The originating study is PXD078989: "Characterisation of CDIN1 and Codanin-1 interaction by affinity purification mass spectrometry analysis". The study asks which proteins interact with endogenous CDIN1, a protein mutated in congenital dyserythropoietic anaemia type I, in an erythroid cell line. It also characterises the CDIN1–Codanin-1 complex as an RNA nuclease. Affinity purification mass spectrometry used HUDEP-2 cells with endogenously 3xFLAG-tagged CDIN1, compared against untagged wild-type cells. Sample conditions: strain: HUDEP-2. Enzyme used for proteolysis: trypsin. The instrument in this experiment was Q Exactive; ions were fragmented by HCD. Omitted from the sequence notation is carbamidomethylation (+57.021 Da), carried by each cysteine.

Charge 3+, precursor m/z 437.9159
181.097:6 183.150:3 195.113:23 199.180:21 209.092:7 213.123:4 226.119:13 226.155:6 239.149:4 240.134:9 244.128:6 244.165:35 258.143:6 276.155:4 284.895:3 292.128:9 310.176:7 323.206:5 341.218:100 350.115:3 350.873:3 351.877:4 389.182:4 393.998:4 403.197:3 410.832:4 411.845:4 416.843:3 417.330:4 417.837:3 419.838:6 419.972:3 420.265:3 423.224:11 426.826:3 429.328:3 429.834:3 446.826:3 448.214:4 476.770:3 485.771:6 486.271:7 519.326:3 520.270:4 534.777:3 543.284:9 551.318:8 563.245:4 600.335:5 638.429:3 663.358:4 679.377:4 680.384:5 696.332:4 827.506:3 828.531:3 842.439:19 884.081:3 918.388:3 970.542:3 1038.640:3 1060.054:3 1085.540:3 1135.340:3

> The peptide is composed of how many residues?
10 residues long.

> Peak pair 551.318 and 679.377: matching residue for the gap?
Gap 128.059: glutamine (Q), residue mass 128.059.

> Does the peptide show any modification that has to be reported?
None.

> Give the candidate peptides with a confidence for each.
LIDKYQKFEK
Conf.: 0.99
Other candidates: none

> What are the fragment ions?
199.180 (a2), 258.143 (y2-H2O), 276.155 (y2), 423.224 (y3), 476.770 (y7-H2O²⁺), 485.771 (y7²⁺), 486.271 (y7²⁺+i), 534.777 (y8-NH3²⁺), 543.284 (y8²⁺), 551.318 (y4), 679.377 (y5), 842.439 (y6), 970.542 (y7)

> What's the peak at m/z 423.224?
The peak at m/z 423.224 is y3: the last 3 residues (FEK), charge 1+.

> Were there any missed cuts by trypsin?
n = 2; after K4 and K7.

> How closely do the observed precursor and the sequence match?
Since the calculated m/z is 437.9151, the error works out to +1.9 ppm.